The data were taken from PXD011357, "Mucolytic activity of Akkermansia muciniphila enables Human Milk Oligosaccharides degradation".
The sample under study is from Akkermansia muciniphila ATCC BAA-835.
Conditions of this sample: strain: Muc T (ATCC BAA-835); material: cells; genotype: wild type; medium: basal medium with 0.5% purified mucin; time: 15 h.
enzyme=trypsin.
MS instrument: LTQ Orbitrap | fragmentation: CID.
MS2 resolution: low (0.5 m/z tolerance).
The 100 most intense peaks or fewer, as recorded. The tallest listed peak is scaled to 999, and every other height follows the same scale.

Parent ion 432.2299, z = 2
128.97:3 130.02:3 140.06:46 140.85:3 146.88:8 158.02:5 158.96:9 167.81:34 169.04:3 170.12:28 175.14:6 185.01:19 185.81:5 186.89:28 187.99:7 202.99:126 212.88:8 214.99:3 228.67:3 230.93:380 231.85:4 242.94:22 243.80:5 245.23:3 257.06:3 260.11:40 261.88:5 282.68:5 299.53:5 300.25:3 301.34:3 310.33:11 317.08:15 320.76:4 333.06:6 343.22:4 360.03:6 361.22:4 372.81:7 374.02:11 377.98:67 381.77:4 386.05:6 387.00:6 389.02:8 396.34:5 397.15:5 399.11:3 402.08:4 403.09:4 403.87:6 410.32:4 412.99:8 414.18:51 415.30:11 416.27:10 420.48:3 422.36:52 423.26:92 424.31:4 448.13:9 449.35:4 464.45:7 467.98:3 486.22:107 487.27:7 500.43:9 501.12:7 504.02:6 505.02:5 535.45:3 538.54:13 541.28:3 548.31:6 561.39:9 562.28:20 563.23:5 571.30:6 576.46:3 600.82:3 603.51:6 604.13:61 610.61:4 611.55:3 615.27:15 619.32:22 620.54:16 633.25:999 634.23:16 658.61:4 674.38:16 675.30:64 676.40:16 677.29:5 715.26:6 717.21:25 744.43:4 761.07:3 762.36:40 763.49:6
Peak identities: [(260.11, "y2 +LK"), (486.22, "y4 +PE"), (633.25, "y5 +F"), (762.36, "y6 +E"), (230.93, "b2 +TE"), (377.98, "b3 +F"), (604.13, "b5 +PE"), (717.21, "b6 +L"), (202.99, "a2"), (423.26, "precursor-H2O(2+)"), (487.27, "y4 iso1"), (634.23, "y5 iso1"), (763.49, "y6 iso1")]
Candidate: TEFPELK, 0.98
Calculated mass: 862.4436 Da; Intensity explained: 70%; Bond coverage: 5 of 6; Taxon: Akkermansia muciniphila; Observed mass: 862.445 Da